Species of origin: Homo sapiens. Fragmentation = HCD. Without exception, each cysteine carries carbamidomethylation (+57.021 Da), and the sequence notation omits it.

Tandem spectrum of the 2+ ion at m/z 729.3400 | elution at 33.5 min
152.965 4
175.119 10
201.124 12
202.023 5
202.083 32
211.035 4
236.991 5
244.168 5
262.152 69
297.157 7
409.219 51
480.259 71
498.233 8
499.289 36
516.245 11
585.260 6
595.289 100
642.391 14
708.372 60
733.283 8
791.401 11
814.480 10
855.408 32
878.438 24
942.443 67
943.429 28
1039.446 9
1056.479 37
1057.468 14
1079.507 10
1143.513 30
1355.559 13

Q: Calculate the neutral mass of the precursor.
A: Evaluating 2 × (m/z − 1.00728) gives 1456.665 Da.

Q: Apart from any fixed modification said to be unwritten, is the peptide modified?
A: Yes: oxidation on M7.

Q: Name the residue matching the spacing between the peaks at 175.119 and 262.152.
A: Measured gap 87.033 versus residue mass 87.032: a match to serine (S).

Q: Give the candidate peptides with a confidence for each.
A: ISNSNSM[Oxidation]IDAFSR
Match probability: 99%
Competing matches: none

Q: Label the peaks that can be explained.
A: y1 175.119, b2 201.124, internal SN 202.083, y2 262.152, b3-18 297.157, y3 409.219, y4 480.259, b5-18 498.233, b5 516.245, b6-18 585.260, y5 595.289, y6 708.372, b7-17 733.283, y7 855.408, y8-64 878.438, y8 942.443, y9-17 1039.446, y9 1056.479, y10 1143.513

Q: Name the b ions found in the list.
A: b2 and b5.

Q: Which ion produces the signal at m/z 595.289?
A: m/z 595.289 is y5: the last 5 residues (DAFSR), charge 1+.